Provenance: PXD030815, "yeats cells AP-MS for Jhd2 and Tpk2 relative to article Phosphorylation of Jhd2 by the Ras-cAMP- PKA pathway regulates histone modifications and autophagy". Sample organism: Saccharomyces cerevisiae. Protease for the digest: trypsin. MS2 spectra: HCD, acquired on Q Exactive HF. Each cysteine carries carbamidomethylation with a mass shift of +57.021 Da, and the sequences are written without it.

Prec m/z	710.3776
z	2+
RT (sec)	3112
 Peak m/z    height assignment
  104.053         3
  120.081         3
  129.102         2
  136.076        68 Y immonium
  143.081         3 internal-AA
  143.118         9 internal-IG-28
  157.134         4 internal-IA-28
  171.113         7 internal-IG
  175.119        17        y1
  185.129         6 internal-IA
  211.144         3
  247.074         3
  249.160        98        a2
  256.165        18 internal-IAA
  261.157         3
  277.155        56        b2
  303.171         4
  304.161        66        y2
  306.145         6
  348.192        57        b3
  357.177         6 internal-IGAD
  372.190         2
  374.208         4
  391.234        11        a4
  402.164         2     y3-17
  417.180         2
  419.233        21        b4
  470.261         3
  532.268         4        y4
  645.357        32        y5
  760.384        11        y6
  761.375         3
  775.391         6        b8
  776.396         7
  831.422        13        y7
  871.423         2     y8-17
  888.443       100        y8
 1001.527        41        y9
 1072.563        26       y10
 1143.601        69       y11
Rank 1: YIAAIGADLIDER
Estimated probability: 0.99
Elemental formula: C63H102N16O21 | Precursor mass error: +0.1 ppm | Share of listed intensity explained: 94% | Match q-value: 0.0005 | Protein: Elongation factor 3A (YEF3, P16521) | Position in protein: 364-376 | Protein's organism: Saccharomyces cerevisiae | Specificity: one end was not made by the enzyme | Residues the ladder does not order: Y1-I2, I10-D11